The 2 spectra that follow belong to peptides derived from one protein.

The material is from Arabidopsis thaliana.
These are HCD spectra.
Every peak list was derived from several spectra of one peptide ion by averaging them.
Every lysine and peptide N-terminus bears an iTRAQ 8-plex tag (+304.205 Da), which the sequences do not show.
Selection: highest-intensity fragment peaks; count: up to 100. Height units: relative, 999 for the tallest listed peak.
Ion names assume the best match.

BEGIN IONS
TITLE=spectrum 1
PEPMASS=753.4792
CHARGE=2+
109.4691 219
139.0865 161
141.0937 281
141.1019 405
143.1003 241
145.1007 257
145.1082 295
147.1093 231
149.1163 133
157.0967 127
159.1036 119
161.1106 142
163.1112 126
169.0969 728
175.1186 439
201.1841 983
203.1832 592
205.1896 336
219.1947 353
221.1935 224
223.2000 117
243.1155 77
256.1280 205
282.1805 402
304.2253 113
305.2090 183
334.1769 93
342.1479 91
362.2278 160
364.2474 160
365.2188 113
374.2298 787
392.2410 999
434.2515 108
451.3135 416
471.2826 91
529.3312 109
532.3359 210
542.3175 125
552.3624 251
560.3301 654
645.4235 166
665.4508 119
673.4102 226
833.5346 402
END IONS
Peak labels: y1+ (451.3135) | y2+ (552.3624) | y3+ (665.4508) | y5+ (833.5346) | b1+ (392.2410) | b3+ (560.3301) | b4+ (673.4102) | b2-H2O+ (471.2826) | b3-H2O+ (542.3175) | a1+ (364.2474) | a3+ (532.3359) | a4+ (645.4235) | internal PAI (282.1805) | cleaved tag (305.2090)
Best match: SPAIPALTK (prob. 99%)

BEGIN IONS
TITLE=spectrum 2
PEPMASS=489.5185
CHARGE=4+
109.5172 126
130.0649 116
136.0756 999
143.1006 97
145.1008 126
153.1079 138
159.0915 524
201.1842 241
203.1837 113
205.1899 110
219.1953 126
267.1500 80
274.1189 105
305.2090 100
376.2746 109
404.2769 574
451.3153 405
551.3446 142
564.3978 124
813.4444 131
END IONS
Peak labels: y1+ (451.3153) | y2+ (564.3978) | b1+ (404.2769) | b2+ (551.3446) | b4+ (813.4444) | immonium Y (136.0756) | immonium W (159.0915) | cleaved tag (305.2090)
Best match: VFFDWNDYLK (prob. 99%)

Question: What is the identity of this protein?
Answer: Serine--glyoxylate aminotransferase (AGT1, Q56YA5).

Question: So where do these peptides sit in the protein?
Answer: SPAIPALTK (37-45), VFFDWNDYLK (230-239).

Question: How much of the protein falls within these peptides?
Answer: The peptides include 19 of the 401 residues of the protein (5%).